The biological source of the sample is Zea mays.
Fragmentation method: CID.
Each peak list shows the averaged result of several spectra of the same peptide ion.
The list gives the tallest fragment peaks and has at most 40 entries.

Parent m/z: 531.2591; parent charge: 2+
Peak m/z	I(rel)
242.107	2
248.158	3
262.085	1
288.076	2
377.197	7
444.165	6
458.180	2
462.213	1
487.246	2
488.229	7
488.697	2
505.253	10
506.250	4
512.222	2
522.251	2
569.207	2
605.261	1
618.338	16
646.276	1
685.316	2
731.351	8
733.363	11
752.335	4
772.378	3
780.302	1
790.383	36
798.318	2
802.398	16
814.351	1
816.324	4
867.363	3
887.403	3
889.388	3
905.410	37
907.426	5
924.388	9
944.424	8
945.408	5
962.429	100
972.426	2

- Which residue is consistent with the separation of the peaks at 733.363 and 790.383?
  gap=57.020; residue=glycine (G); residue mass=57.021

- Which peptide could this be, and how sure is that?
  VGDGDLQETK
Match confidence: 99%

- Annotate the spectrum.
  y2: 248.158
y3: 377.197
y4: 505.253
y5: 618.338
y6: 733.363
y7: 790.383
y8: 905.410
y9: 962.429
b5: 444.165
b7: 685.316
b8: 814.351
y4-H2O: 487.246
y4-NH3: 488.229
y7-H2O: 772.378
y8-H2O: 887.403
y9-H2O: 944.424
y9-NH3: 945.408
precursor-H2O++: 522.251
internal DGD: 288.076
y4 isotope: 506.250

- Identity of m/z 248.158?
  m/z 248.158 represents y2, namely the last 2 residues (TK), charge 1+.

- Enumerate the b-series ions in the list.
  b5, b7 and b8.

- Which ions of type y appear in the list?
  y2, y3, y4, y5, y6, y7, y8 and y9.